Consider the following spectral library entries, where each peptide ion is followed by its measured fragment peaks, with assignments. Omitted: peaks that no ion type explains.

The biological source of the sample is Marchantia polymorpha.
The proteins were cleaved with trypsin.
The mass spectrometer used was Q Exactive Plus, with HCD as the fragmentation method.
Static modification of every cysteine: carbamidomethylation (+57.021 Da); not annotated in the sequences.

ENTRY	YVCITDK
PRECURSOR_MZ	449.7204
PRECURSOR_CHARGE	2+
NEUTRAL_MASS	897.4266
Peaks
136.076 : 100 (imm(Y)),
235.144 : 70 (a2),
636.301 : 57 (y5),
363.187 : 23 (y3),
735.371 : 18 (y6),
147.113 : 12 (y1),
129.102 : 12 (y1-H2O),
246.127 : 11 (CI-CO internal),
274.122 : 9 (CI internal),
476.271 : 8 (y4),
263.139 : 8 (b2),
262.140 : 8 (y2),
130.086 : 7 (y1-NH3),
133.043 : 6 (imm(C(cam))),
490.197 : 4 (CITD internal),
375.170 : 4 (CIT internal),
260.105 : 4 (VC internal),
618.292 : 3 (y5-H2O),
368.190 : 3 (y6++),
423.167 : 3 (b3),
197.128 : 2 (IT-H2O internal),
318.653 : 2 (y5++),
215.139 : 2 (IT internal),
345.179 : 2 (y3-H2O)
ID confidence: 0.99

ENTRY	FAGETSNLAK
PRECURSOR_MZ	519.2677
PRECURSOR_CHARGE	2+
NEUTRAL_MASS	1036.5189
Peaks
120.081 : 100 (imm(F)),
191.117 : 59 (a2),
819.418 : 46 (y8),
219.112 : 30 (b2),
890.456 : 14 (y9),
633.357 : 10 (y6),
129.102 : 9 (y1-H2O),
201.123 : 9 (y2-NH3),
147.112 : 7 (y1),
532.307 : 4 (y5),
218.150 : 4 (y2),
276.134 : 4 (b3),
331.232 : 4 (y3),
130.087 : 3 (y1-NH3),
187.070 : 3 (GE internal),
102.055 : 3 (imm(E)),
801.403 : 2 (y8-H2O),
159.077 : 2 (GE-CO internal),
445.276 : 2 (y4)
ID confidence: 0.99

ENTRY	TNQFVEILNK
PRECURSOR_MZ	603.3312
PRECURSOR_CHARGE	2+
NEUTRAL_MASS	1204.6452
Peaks
120.081 : 100 (imm(F)),
261.156 : 91 (y2),
216.097 : 86 (b2),
715.434 : 81 (y6),
862.501 : 79 (y7),
616.363 : 65 (y5),
101.071 : 64 (imm(Q)),
374.238 : 55 (y3),
129.102 : 45 (y1-H2O),
147.112 : 40 (y1),
486.779 : 38 (y8-H2O++),
344.155 : 36 (b3),
487.325 : 34 (y4),
990.557 : 32 (y8),
199.071 : 32 (b2-NH3),
102.055 : 22 (imm(E)),
327.129 : 18 (b3-NH3),
342.201 : 17 (VEI internal),
376.185 : 15 (FVE internal)
ID confidence: 0.99

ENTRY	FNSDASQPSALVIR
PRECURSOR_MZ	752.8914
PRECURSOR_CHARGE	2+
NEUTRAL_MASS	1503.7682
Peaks
755.475 : 100 (y7),
970.564 : 31 (y9),
120.081 : 30 (imm(F)),
262.118 : 24 (b2),
1243.661 : 19 (y12),
883.533 : 17 (y8),
1041.603 : 16 (y10),
202.082 : 10 (NS internal),
1156.630 : 10 (y11),
175.118 : 9 (y1),
387.270 : 6 (y3),
245.092 : 6 (b2-NH3),
447.150 : 6 (b4-NH3),
388.144 : 6 (NSDA internal),
288.202 : 5 (y2),
464.176 : 5 (b4),
274.102 : 4 (SDA internal),
658.424 : 4 (y6),
349.149 : 4 (b3),
234.123 : 4 (a2),
500.354 : 3 (y4),
518.184 : 3 (b5-NH3),
317.110 : 3 (NSD internal),
750.305 : 3 (b7),
535.211 : 3 (b5),
866.508 : 3 (y8-NH3),
604.233 : 3 (b6-H2O),
732.290 : 3 (b7-H2O),
507.219 : 2 (a5),
622.245 : 2 (b6),
571.394 : 2 (y5),
953.541 : 2 (y9-NH3),
446.166 : 2 (b4-H2O),
101.071 : 2 (imm(Q)),
468.278 : 2 (PSALV internal),
332.123 : 2 (b3-NH3),
216.097 : 2 (SQ internal),
203.066 : 2 (SD internal),
517.201 : 2 (b5-H2O),
738.447 : 2 (y7-NH3)
ID confidence: 0.99

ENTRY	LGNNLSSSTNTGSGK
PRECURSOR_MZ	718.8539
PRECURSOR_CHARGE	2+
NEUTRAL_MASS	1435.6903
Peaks
925.421 : 100 (y10),
838.388 : 35 (y9),
1038.505 : 20 (y11),
399.198 : 17 (b4),
751.358 : 16 (y8),
382.171 : 16 (b4-NH3),
512.281 : 14 (b5),
348.186 : 11 (y4),
484.287 : 10 (a5),
495.257 : 10 (b5-NH3),
229.093 : 10 (NN internal),
449.236 : 10 (y5),
371.204 : 9 (a4),
285.155 : 8 (b3),
664.326 : 8 (y7),
1152.550 : 8 (y12),
907.408 : 8 (y10-H2O),
204.133 : 7 (y2),
291.166 : 6 (y3),
563.279 : 6 (y6),
129.102 : 5 (y1-H2O),
286.115 : 5 (GNN internal),
582.293 : 5 (b6-NH3),
171.113 : 5 (b2),
147.113 : 4 (y1),
228.134 : 4 (NL internal),
653.797 : 3 (y14-NH3++),
820.385 : 3 (y9-H2O),
342.177 : 3 (NNL internal),
1135.515 : 3 (y12-NH3),
200.139 : 3 (NL-CO internal),
581.307 : 3 (b6-H2O),
599.313 : 2 (b6),
709.843 : 2 (parent-H2O++),
1020.488 : 2 (y11-H2O),
1306.574 : 2 (y14-NH3)
ID confidence: 0.99

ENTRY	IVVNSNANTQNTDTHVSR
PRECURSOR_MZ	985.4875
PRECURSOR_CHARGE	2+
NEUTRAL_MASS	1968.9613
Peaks
976.970 : 100 (parent-NH3++),
213.160 : 98 (b2),
929.444 : 72 (y8),
262.151 : 70 (y2),
1272.573 : 67 (y11),
185.164 : 60 (a2),
879.405 : 58 (y16++),
870.892 : 56 (y16-NH3++),
1658.714 : 53 (y15),
1158.542 : 42 (y10),
599.324 : 42 (y5),
1343.606 : 38 (y12),
498.277 : 35 (y4),
829.867 : 35 (y15++),
714.353 : 34 (y6),
1457.650 : 34 (y13),
815.402 : 33 (y7),
976.473 : 32 (parent-H2O++),
928.939 : 30 (y17++),
821.358 : 29 (y15-NH3++),
1057.485 : 28 (y9),
1544.676 : 25 (y14),
361.217 : 24 (y3),
175.119 : 24 (y1)
ID confidence: 0.99